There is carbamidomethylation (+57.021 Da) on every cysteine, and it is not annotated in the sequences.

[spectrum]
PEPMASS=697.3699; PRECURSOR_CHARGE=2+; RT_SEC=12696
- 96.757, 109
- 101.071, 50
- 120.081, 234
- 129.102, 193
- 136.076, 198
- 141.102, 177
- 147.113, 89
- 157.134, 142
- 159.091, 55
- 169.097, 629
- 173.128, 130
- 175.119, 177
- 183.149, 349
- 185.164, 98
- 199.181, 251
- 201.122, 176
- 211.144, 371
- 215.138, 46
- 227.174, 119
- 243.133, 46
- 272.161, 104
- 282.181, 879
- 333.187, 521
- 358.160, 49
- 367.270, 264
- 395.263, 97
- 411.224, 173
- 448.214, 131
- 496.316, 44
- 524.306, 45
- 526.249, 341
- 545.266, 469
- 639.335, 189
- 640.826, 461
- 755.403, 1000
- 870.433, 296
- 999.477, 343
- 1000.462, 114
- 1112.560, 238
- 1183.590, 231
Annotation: 175.119 -> y1 +R; 333.187 -> y3 +GT; 448.214 -> y4 +N(+0.98); 545.266 -> y5 +P; 755.403 -> y7 +PL; 870.433 -> y8 +D; 999.477 -> y9 +E; 1112.560 -> y10 +I; 1183.590 -> y11 +A; 640.826 -> y12^2 +P; 211.144 -> b2 +IP; 282.181 -> b3 +A; 395.263 -> b4 +I; 524.306 -> b5 +E; 639.335 -> b6 +D; 183.149 -> a2; 367.270 -> a4; 141.102 -> internal PA-28; 169.097 -> internal PA; 215.138 -> internal IE-28; 243.133 -> internal IE; 358.160 -> internal IED; 411.224 -> internal PAIE; 526.249 -> internal PAIED
Candidate: IPAIEDPLPN(+0.98)GTR
Confidence: confident, 99%
Chemical formula: C61H100N16O21 | Calculated monoisotopic mass: 1392.7249 Da | Error: +0.3 ppm | Matched intensity: 78%

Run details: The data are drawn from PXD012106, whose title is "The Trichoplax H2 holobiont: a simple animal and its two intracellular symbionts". Biological source: Trichoplax sp. H2. Recorded for this sample: material: whole animals. The proteins had been digested by trypsin. Fragmentation: HCD; instrument: Q Exactive.